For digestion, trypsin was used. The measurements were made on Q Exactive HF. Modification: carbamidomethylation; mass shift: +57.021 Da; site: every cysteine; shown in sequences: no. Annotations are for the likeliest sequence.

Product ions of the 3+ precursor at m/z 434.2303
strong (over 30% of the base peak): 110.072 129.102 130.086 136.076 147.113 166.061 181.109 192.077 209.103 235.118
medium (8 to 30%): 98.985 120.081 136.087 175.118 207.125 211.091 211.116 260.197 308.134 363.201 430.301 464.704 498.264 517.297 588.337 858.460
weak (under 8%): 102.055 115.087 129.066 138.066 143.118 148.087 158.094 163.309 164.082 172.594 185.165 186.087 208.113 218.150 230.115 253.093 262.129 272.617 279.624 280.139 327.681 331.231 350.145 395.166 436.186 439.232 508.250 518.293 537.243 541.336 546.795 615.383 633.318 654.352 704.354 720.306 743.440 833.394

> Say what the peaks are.
y1 +K = 147.11, y2 +I = 260.20, y4 +GL = 430.30, y6 +GQ = 615.38, y8 +GA = 743.44, y9 +D = 858.46, y10++ +H = 498.26, y11++ +P = 546.80, b2 +AH = 209.10, b5++ +PHD = 279.62, b6++ +G = 308.13, b9++ +AGQ = 436.19, b10++ +G = 464.70, y1-H2O = 129.10, y1-NH3 = 130.09, y5-NH3 = 541.34, a2 = 181.11, int(GA) = 129.07, int(GQ-CO) = 158.09, int(GQ) = 186.09, int(HP-CO) = 207.13, int(HP) = 235.12, int(HD) = 253.09, int(PHD) = 350.15, H immonium = 110.07

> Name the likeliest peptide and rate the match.
AHPHDGAGQGLIK
Estimated probability: 99%

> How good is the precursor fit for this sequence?
Theory gives m/z 434.2301; the error is then +0.5 ppm.

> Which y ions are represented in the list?
y1, y2, y4, y6, y8, y9, y10 and y11.

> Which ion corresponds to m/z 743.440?
The peak at m/z 743.440 belongs to y8, i.e. the last 8 residues (GAGQGLIK), charge 1+.